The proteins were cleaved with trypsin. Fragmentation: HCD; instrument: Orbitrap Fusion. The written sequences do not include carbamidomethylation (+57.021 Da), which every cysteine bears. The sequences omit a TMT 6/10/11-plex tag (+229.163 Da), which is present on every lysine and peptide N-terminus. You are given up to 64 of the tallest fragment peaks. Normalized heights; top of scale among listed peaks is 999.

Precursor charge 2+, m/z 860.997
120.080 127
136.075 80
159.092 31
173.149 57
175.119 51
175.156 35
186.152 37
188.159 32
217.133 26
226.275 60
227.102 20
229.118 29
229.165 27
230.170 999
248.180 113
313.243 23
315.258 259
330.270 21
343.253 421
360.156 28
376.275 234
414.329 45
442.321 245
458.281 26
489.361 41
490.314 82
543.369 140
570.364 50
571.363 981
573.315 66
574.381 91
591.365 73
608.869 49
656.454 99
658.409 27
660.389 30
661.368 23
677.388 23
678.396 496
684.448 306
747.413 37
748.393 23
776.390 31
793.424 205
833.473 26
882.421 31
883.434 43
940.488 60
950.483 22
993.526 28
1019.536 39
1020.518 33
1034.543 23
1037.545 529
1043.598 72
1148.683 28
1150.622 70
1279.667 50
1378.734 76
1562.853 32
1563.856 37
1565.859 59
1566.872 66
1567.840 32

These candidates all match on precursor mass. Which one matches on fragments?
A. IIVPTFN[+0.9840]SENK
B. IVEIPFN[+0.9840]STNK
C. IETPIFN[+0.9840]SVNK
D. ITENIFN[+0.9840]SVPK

Best fit: B

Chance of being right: 0.99
Assigned peaks:
  376.275 y1
  490.314 y2
  591.365 y3
  678.396 y4
  793.424 y5
  940.488 y6
  1037.545 y7
  1150.622 y8
  1279.667 y9
  1378.734 y10
  343.253 b1
  442.321 b2
  571.363 b3
  684.448 b4
  1043.598 b7
  660.389 y4-H2O
  661.368 y4-NH3
  776.390 y5-NH3
  1019.536 y7-H2O
  1020.518 y7-NH3
  315.258 a1
  414.329 a2
  543.369 a3
  656.454 a4
  229.118 int. VE
  360.156 int. PFN[+0.9840]
  120.080 imm F
  230.170 cleaved tag